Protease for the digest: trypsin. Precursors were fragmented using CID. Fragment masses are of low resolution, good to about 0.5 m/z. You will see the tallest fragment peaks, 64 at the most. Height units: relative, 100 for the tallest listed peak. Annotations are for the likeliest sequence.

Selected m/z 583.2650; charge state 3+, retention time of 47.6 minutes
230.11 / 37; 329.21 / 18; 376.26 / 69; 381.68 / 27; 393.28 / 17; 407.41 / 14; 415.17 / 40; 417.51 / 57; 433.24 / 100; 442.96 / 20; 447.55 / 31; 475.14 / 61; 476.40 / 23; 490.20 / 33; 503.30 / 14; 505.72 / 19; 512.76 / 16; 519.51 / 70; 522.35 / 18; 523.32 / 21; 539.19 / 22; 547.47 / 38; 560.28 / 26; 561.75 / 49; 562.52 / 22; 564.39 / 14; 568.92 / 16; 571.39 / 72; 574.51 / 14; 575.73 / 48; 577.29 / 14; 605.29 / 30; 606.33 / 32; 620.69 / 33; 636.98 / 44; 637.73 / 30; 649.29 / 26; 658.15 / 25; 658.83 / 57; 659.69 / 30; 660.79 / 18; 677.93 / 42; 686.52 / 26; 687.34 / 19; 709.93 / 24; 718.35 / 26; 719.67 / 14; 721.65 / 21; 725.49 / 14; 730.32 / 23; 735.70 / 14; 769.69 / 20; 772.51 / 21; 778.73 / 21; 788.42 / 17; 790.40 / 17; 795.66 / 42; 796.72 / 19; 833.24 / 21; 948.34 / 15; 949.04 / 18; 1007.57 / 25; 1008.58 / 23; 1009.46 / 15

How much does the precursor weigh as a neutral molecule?
It is 1746.773 Da, since (m/z − 1.00728) × 3 gives that value.

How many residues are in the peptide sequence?
Residues: 16.

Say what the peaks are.
376.26 (y1+ +K(tmt)) | 490.20 (y3+ +GG) | 547.47 (y4+ +G) | 512.76 (y9++) | 730.32 (y14++) | 522.35 (b10++) | 415.17 (b4-H2O+ or y2-H2O+) | 433.24 (y2+ or b4+) | 658.15 (b14++ or y12++) | 677.93 (b15-H2O++ or y13-H2O++)

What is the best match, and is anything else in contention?
(ac)-MDSGFGSDFGGTGGGK(tmt) (almost certain, 99%)

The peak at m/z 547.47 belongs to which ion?
m/z 547.47, ion y4+, the last 4 residues (GGGK), charge 1+.

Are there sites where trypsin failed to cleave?
No site was missed.